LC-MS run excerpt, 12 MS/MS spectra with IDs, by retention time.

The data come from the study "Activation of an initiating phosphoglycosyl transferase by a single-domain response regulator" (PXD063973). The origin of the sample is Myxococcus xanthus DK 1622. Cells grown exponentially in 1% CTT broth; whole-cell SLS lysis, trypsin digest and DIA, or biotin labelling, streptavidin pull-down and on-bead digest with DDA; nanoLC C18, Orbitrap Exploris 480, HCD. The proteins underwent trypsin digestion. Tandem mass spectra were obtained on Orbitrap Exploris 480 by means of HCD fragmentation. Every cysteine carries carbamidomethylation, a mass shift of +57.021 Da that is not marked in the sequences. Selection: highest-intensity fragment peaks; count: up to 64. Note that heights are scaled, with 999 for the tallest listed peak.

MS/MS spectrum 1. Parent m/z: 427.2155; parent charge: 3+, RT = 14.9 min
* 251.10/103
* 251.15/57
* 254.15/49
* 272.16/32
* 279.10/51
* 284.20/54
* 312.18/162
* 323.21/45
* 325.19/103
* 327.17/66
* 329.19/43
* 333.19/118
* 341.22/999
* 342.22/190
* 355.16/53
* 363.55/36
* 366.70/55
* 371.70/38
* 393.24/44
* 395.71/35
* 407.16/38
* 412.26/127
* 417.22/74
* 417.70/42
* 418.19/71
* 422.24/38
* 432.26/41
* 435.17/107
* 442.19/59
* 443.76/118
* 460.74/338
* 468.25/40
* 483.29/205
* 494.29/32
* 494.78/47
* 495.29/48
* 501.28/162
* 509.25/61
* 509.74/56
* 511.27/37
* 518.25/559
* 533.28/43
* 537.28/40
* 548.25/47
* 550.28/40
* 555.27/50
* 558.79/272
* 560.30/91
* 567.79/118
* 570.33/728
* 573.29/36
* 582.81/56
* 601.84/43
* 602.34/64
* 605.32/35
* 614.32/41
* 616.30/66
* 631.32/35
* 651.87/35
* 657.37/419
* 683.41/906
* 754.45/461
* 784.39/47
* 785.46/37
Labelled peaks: [(333.19, "y2"), (432.26, "y3"), (657.37, "y5"), (329.19, "y5²⁺"), (785.46, "y6"), (393.24, "y6²⁺"), (443.76, "y7²⁺"), (501.28, "y8²⁺"), (558.79, "y9²⁺"), (279.10, "b2"), (550.28, "y9-NH3²⁺"), (251.10, "a2")]
ID: YDDTKPQVWK
Estimated confidence: firm
Modified residues: none; Cleavages seen: 7 of 9; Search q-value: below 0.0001; Neutral mass: 1278.625 Da
Likely co-fragmented peptide: VALSAAPPK (2+), giving b3 284.20, y3 341.22, y4 412.26, y5 483.29, y6 570.33, y7 683.41, y8 754.45

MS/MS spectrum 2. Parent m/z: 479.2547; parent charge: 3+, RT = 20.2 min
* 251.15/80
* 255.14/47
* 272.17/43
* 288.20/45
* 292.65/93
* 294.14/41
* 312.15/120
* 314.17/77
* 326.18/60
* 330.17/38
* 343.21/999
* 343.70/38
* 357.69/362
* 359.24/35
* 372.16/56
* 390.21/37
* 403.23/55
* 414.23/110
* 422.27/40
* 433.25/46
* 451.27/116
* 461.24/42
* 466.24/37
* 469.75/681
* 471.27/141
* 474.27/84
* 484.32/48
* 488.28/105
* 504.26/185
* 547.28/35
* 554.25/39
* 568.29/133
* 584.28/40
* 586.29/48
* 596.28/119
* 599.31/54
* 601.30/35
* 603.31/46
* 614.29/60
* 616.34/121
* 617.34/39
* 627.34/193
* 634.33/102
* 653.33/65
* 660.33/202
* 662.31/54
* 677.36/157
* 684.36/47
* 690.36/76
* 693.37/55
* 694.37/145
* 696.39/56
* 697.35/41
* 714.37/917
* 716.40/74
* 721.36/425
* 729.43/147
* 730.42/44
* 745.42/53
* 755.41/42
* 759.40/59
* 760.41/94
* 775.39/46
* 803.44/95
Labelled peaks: [(403.23, "y4"), (474.27, "y5"), (603.31, "y6"), (660.33, "y7"), (759.40, "y8"), (251.15, "b2"), (451.27, "b4"), (677.36, "b6"), (433.25, "b4-H2O"), (601.30, "b12-NH3²⁺")]
ID: HLSLPEVGEAGQAK
Estimated confidence: good
Modified residues: none; Cleavages seen: 7 of 13; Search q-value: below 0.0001; Neutral mass: 1434.742 Da
Likely co-fragmented peptide: NFKNPLSYQAPR (3+), giving y2 272.17, y3 343.21, y4 471.27, b4 504.26, y5 634.33, y6 721.36

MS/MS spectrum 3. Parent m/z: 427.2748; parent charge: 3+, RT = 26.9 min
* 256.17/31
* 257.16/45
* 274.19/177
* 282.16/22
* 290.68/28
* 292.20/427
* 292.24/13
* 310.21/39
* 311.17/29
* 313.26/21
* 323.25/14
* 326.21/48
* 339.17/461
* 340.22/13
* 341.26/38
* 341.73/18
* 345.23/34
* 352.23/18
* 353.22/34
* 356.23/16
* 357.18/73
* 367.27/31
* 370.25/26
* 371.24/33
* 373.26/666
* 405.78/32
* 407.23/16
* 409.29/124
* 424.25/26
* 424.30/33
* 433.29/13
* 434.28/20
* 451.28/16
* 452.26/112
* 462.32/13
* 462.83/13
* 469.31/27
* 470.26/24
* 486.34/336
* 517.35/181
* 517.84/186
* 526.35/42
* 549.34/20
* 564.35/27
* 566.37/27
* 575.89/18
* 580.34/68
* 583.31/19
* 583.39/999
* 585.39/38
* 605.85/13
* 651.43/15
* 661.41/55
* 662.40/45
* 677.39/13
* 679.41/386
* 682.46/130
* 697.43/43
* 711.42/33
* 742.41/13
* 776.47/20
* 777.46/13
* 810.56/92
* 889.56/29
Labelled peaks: [(274.19, "y2"), (373.26, "y3"), (486.34, "y4"), (583.39, "y5"), (292.20, "y5²⁺"), (682.46, "y6"), (341.73, "y6²⁺"), (810.56, "y7"), (405.78, "y7²⁺"), (462.32, "y8²⁺"), (526.35, "y9²⁺"), (575.89, "y10²⁺"), (357.18, "b3"), (470.26, "b4"), (697.43, "b6"), (257.16, "y2-NH3"), (356.23, "y3-NH3"), (469.31, "y4-NH3"), (566.37, "y5-NH3"), (517.84, "y9-NH3²⁺"), (339.17, "b3-H2O"), (580.34, "b5-H2O"), (290.68, "b5-H2O²⁺"), (679.41, "b6-H2O"), (340.22, "b6-H2O²⁺"), (776.47, "b7-H2O"), (889.56, "b8-H2O"), (310.21, "internal VPL"), (341.26, "internal LKV"), (370.25, "internal QLK")]
ID: EVQLKVPLVVR
Estimated confidence: firm
Modified residues: none; Cleavages seen: 9 of 10; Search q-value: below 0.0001; Neutral mass: 1278.803 Da

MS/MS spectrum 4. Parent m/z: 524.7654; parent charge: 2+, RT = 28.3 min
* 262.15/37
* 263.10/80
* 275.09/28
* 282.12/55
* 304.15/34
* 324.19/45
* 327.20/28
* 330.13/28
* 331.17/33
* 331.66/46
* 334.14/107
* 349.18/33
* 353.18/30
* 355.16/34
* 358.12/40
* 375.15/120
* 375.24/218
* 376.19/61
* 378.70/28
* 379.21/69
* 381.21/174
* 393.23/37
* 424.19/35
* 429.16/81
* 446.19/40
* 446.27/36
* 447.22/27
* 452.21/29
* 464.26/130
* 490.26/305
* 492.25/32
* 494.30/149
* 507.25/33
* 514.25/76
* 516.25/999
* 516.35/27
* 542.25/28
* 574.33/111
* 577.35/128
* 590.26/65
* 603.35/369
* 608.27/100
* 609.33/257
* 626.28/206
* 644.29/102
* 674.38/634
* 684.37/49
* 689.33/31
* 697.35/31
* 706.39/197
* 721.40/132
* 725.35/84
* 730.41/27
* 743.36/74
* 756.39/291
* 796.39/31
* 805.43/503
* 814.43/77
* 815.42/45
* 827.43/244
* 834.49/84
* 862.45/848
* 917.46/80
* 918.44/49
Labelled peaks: [(262.15, "y2"), (375.24, "y3"), (490.26, "y4"), (603.35, "y5"), (674.38, "y6"), (805.43, "y7"), (862.45, "y8"), (375.15, "b3"), (446.19, "b4"), (516.25, "parent-NH3²⁺")]
ID: WGMAIDLSR
Estimated confidence: firm
Modified residues: none; Cleavages seen: 7 of 8; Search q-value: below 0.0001; Neutral mass: 1047.516 Da
Likely co-fragmented peptide: EDKPSSVAFDLFSK (3+), giving y3 381.21, y4 494.30, y5 609.33, b6 644.29, b7 743.36, y6 756.39, y7 827.43

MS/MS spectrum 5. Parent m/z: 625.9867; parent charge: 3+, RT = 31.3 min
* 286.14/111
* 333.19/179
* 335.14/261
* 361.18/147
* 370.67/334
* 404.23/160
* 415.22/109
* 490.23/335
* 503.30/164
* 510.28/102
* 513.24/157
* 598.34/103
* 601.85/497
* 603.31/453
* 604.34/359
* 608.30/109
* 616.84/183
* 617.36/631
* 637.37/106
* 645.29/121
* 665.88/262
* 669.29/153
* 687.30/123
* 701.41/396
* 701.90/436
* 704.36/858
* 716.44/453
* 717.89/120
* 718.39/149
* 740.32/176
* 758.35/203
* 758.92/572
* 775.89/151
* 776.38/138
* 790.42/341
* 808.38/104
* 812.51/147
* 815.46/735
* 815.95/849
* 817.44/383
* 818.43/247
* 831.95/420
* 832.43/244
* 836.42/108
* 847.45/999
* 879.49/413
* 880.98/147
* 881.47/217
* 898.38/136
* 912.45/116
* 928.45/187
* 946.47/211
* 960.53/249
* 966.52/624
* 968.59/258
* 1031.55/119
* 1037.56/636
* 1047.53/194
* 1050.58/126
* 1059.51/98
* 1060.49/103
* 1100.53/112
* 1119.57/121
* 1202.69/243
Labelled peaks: [(361.18, "y3"), (490.23, "y4"), (603.31, "y5"), (704.36, "y6"), (817.44, "y7"), (946.47, "y8"), (1047.53, "y9"), (645.29, "b7"), (1059.51, "b11"), (912.45, "b10-H2O")]
ID: ISGQGAMLATELTLEDAR
Estimated confidence: good
Modified residues: none; Cleavages seen: 8 of 17; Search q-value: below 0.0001; Neutral mass: 1874.938 Da

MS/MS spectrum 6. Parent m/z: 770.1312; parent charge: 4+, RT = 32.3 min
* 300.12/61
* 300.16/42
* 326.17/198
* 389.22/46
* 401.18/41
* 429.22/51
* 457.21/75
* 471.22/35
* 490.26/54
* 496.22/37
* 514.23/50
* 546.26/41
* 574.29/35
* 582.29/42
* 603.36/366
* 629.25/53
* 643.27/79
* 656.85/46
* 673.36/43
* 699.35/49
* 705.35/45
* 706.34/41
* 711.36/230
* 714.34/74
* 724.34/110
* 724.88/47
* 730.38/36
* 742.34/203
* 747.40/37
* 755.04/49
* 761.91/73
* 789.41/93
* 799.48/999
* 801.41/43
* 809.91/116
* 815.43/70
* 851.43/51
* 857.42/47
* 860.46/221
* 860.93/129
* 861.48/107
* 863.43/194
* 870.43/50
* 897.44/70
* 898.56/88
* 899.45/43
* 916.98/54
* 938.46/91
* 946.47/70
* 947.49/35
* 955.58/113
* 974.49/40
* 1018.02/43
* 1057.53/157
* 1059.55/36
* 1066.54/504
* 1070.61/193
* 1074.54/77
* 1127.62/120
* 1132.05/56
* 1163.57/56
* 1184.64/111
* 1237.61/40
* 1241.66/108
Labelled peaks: [(861.48, "y7"), (673.36, "y11²⁺"), (809.91, "y14²⁺"), (916.98, "y16²⁺"), (974.49, "y17²⁺"), (1018.02, "y18²⁺"), (1066.54, "y19²⁺"), (711.36, "y19³⁺"), (1132.05, "y20²⁺"), (755.04, "y20³⁺"), (863.43, "y23³⁺"), (389.22, "b3"), (490.26, "b4"), (815.43, "b7"), (946.47, "b8"), (801.41, "y14-NH3²⁺"), (851.43, "y15-H2O²⁺"), (1057.53, "y19-H2O²⁺"), (1237.61, "y22-NH3²⁺"), (300.12, "internal PSD"), (326.17, "internal PDL"), (429.22, "internal LMPS"), (457.21, "internal PDLM")]
ID: IQFTPDLMPSDITGTDILEEDRTTGRR
Estimated confidence: good
Modified residues: none; Cleavages seen: 10 of 26; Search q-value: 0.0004; Neutral mass: 3076.496 Da

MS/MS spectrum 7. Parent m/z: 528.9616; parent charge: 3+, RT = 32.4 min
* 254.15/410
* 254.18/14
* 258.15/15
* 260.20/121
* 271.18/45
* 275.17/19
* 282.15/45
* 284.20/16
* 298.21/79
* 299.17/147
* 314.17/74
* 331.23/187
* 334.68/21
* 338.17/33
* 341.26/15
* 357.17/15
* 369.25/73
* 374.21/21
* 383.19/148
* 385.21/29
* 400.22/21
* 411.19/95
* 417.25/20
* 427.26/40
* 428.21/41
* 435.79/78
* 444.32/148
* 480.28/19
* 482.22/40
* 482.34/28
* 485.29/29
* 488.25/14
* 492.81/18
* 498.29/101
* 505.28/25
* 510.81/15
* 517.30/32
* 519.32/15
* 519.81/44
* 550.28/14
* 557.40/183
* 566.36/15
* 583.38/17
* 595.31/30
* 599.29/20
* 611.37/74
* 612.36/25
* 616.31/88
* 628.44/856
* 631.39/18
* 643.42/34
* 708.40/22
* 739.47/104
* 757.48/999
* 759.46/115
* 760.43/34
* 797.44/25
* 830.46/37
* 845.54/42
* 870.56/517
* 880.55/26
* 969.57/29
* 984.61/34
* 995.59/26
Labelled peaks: [(275.17, "y2"), (517.30, "y4"), (969.57, "y8"), (485.29, "y8²⁺"), (374.21, "b3"), (488.25, "b4"), (616.31, "b5"), (258.15, "y2-NH3"), (612.36, "y5-H2O"), (599.29, "b5-NH3")]
ID: M[Oxidation]ILNQPLEILEQK
Estimated confidence: good
Modified residues: oxidation on M1; Cleavages seen: 5 of 12; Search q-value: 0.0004; Neutral mass: 1583.863 Da
Likely co-fragmented peptide: ANIEALLALK (2+), giving y2 260.20, b3 299.17, y3 331.23, y4 444.32, y5 557.40, y6 628.44, y7 757.48, y8 870.56, y9 984.61

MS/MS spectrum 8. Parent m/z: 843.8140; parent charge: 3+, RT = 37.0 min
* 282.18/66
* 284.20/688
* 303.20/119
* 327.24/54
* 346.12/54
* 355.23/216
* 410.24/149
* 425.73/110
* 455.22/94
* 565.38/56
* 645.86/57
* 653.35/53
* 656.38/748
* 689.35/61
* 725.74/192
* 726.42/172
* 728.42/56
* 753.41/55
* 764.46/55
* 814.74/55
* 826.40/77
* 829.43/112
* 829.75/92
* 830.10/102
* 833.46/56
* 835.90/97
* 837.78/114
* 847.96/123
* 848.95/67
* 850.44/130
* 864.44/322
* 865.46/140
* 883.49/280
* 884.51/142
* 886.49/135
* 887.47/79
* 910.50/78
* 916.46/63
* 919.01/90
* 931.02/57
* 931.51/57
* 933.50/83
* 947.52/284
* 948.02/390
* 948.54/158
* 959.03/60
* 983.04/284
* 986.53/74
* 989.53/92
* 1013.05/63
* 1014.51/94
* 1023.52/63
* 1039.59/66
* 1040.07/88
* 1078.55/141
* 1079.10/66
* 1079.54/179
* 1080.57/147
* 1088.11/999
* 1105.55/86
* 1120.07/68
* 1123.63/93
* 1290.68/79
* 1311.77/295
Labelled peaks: [(303.20, "y3"), (1311.77, "y12"), (656.38, "y12²⁺"), (883.49, "y16²⁺"), (919.01, "y17²⁺"), (947.52, "y18²⁺"), (983.04, "y19²⁺"), (1039.59, "y20²⁺"), (1088.11, "y21²⁺"), (1123.63, "y22²⁺"), (284.20, "b3"), (355.23, "b4"), (565.38, "b6"), (764.46, "b9"), (910.50, "y17-NH3²⁺"), (1079.10, "y21-H2O²⁺"), (327.24, "a4"), (282.18, "internal LAP"), (410.24, "internal PLAGA"), (948.02, "y18²⁺ iso1")]
ID: GLLAPLAGAPLEDPRVTVVELDVGK
Estimated confidence: good
Modified residues: none; Cleavages seen: 9 of 24; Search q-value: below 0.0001; Neutral mass: 2528.420 Da

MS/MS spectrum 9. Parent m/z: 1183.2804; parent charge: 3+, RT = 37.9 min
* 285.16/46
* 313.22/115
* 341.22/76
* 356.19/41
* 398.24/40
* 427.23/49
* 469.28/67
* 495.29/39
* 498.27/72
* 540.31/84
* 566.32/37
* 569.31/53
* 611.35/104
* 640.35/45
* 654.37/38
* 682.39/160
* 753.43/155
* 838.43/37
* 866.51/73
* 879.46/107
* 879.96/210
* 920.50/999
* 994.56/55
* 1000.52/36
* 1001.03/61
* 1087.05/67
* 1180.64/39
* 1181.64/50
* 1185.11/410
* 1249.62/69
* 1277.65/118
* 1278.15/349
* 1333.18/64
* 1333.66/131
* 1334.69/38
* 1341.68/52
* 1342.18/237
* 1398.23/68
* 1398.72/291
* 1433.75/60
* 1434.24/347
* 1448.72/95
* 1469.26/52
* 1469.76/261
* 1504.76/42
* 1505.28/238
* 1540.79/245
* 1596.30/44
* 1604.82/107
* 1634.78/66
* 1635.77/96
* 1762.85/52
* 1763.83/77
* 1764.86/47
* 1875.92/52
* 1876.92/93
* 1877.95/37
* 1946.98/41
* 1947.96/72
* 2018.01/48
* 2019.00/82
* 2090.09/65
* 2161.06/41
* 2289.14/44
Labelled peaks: [(920.50, "y8"), (879.46, "y15²⁺"), (1000.52, "y17²⁺"), (1277.65, "y23²⁺"), (1341.68, "y24²⁺"), (1398.23, "y25²⁺"), (1469.26, "y27²⁺"), (1504.76, "y28²⁺"), (341.22, "b4"), (469.28, "b5"), (540.31, "b6"), (611.35, "b7"), (682.39, "b8"), (753.43, "b9"), (866.51, "b10"), (994.56, "b11"), (1180.64, "b13"), (1433.75, "b16"), (1398.72, "y12-H2O"), (1333.18, "y24-NH3²⁺"), (1604.82, "b32-H2O²⁺"), (313.22, "a4"), (285.16, "internal GVQ"), (356.19, "internal GVQA"), (398.24, "internal LGVQ"), (879.96, "y15²⁺ iso1"), (1001.03, "y17²⁺ iso1"), (1181.64, "b13 iso1"), (1278.15, "y23²⁺ iso1")]
ID: ALGVQAAAALQGEPVGDELPPFRPQDPPGSLFFR
Estimated confidence: good
Modified residues: none; Cleavages seen: 13 of 33; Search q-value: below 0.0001; Neutral mass: 3546.819 Da

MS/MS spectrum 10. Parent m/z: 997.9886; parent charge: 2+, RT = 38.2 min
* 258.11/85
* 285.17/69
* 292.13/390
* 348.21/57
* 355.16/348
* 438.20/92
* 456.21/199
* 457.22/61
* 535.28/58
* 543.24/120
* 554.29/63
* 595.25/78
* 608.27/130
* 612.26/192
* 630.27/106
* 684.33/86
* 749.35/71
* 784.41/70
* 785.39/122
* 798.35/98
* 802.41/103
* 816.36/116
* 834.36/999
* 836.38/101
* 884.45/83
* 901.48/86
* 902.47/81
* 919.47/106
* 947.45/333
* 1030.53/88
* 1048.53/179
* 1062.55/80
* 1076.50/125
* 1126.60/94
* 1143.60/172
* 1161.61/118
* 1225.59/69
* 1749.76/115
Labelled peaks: [(292.13, "y2"), (608.27, "y5"), (834.36, "y7"), (947.45, "y8"), (1076.50, "y9"), (919.47, "b9"), (1048.53, "b10"), (1161.61, "b11"), (816.36, "y7-H2O"), (554.29, "b6-H2O"), (802.41, "b8-H2O"), (901.48, "b9-H2O"), (902.47, "b9-NH3"), (1030.53, "b10-H2O"), (1143.60, "b11-H2O"), (258.11, "internal EQ"), (355.16, "internal PEQ"), (456.21, "internal PEQT"), (543.24, "internal PEQTS"), (630.27, "internal PEQTSS")]
ID: VNLGSTFTVELPEQTSSW
Estimated confidence: good
Modified residues: none; Cleavages seen: 5 of 17; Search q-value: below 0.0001; Neutral mass: 1993.963 Da

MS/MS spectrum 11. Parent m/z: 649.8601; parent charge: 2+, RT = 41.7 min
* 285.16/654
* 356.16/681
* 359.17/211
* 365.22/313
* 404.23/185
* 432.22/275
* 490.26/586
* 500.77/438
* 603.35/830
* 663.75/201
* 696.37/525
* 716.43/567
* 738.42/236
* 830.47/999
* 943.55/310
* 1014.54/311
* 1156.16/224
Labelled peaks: [(490.26, "y5"), (603.35, "y6"), (716.43, "y7"), (830.47, "y8"), (356.16, "b3"), (696.37, "b6"), (359.17, "internal MLN")]
ID: [Gln->pyro-Glu]-QIMLNLLSNAAK
Estimated confidence: good
Modified residues: cyclisation to pyroglutamate on the N-terminus; Cleavages seen: 5 of 11; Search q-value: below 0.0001; Neutral mass: 1297.706 Da

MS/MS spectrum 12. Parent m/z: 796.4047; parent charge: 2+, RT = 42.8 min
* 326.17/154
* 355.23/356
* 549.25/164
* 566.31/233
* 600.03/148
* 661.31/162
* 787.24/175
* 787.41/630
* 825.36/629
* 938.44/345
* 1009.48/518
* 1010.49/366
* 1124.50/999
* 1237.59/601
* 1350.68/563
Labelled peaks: [(549.25, "y4"), (825.36, "y6"), (938.44, "y7"), (1009.48, "y8"), (1124.50, "y9"), (1237.59, "y10"), (1350.68, "y11"), (355.23, "b3"), (566.31, "b5-NH3"), (787.41, "parent-H2O²⁺")]
ID: QLLLDALFEEMNR
Estimated confidence: good
Modified residues: none; Cleavages seen: 7 of 12; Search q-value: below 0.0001; Neutral mass: 1590.795 Da